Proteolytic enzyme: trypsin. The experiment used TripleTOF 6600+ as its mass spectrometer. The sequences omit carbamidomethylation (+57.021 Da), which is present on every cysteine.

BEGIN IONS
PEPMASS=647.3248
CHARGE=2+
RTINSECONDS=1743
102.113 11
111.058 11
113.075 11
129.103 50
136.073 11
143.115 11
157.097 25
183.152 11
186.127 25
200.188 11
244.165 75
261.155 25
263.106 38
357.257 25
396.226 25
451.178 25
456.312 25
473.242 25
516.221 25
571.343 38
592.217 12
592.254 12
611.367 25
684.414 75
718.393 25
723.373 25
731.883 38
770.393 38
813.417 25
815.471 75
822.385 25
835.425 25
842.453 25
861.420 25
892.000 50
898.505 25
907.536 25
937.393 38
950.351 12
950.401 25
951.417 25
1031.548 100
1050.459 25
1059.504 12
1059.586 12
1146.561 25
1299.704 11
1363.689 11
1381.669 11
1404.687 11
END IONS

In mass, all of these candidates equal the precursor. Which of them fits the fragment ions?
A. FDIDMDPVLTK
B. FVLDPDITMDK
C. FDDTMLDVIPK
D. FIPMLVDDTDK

Candidate C: FDDTMLDVIPK. How many b and y ions does each candidate match? 3 for A, 1 for B, 8 for C and 2 for D.

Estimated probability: 99%
Annotated peaks:
- y1-H2O, 129.103
- y2, 244.165
- b2, 263.106
- y4, 456.312
- y5, 571.343
- b5-H2O, 592.217
- y7, 815.471
- y8-H2O, 898.505
- b8, 937.393
- y9, 1031.548
- y10, 1146.561